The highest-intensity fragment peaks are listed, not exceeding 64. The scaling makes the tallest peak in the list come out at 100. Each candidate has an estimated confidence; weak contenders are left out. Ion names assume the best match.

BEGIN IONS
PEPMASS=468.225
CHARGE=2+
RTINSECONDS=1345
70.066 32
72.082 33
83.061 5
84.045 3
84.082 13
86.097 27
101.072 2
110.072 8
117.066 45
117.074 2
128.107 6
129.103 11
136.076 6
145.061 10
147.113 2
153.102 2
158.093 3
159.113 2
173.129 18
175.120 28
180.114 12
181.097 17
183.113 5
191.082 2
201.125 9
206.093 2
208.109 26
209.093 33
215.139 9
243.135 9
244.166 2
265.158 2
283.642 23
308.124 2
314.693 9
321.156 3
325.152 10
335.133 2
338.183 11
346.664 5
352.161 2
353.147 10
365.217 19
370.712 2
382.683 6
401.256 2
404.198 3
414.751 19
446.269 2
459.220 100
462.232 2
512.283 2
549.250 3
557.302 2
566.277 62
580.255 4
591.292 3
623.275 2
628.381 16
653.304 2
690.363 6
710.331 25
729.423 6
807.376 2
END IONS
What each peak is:
y1 175.120
y2 338.183
y4 566.277
y4²⁺ 283.642
y5 653.304
y6 710.331
y7 807.376
y7²⁺ 404.198
y1-NH3 158.093
y2-NH3 321.156
y4-NH3 549.250
y6-H2O²⁺ 346.664
b2-H2O 208.109
b2-NH3 209.093
b4-H2O 352.161
b4-NH3 353.147
b6-H2O 580.255
a1 101.072
precursor-H2O²⁺ 459.220
int(GS-CO) 117.066
int(GS) 145.061
imm. P 70.066
imm. Q-NH3 84.045
imm. Y 136.076
Candidates, best first:
* QPGSPMYR [near certain]
PTMs: none
Elemental formula: C40H62N12O12S
Monoisotopic mass: 934.4331 Da
Cleavages seen: 6 of 7
Protein match: Ubiquitin carboxyl-terminal hydrolase 36 (USP36, Q9P275)
Species: Homo sapiens

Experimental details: The sample was sourced from Homo sapiens. Sample conditions: treatment: SP1 motif DNA; method: label-free; reduction/alkylation: DTT and iodoacetamide. The protein sample was treated with trypsin for digestion. The method of fragmentation was HCD.